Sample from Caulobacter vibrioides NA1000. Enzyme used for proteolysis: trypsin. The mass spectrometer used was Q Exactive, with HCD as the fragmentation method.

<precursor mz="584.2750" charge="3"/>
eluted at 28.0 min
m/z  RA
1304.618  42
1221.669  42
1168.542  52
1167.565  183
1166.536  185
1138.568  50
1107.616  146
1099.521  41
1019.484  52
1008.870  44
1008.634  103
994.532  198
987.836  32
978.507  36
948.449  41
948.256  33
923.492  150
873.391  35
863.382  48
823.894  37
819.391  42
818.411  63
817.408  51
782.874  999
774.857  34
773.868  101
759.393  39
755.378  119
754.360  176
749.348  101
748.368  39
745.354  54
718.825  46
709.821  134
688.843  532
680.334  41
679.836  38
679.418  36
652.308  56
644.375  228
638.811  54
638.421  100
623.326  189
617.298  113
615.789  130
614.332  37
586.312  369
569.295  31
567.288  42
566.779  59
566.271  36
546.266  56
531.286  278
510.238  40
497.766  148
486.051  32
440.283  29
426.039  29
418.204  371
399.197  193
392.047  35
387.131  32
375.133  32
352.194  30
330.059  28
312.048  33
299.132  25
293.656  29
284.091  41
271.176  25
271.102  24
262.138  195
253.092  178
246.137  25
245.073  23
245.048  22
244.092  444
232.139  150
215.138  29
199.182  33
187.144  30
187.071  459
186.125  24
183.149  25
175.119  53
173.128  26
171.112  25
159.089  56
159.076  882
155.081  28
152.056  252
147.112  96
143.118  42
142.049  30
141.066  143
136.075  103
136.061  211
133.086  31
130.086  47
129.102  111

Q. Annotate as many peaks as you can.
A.
129.102: y(1)-18
130.086: y(1)-17
147.112: y(1)
159.076: a(2)
187.071: b(2)
244.092: b(3)
253.092: internal HD
262.138: y(2)
375.133: b(4)
399.197: y(3)
510.238: y(8)(2+)
546.266: y(4)
566.779: y(9)(2+)
617.298: y(5)
623.326: y(10)(2+)
679.836: y(11)-18(2+)
680.334: y(11)-17(2+)
688.843: y(11)(2+)
754.360: y(12)(2+)
773.868: y(13)-18(2+)
782.874: y(13)(2+)
863.382: y(7)
1019.484: y(8)

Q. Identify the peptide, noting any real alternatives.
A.
1. DAGMMLLRDMAFHDK | 99%
Looks chimeric with: NVRVPIEDALLLGEGR (3+, m/z 584.33): y(1) 175.119, y(2) 232.139, y(4) 418.204, y(5) 531.286, y(6) 644.375, b(8) 923.492, b(9) 994.532, b(10) 1107.616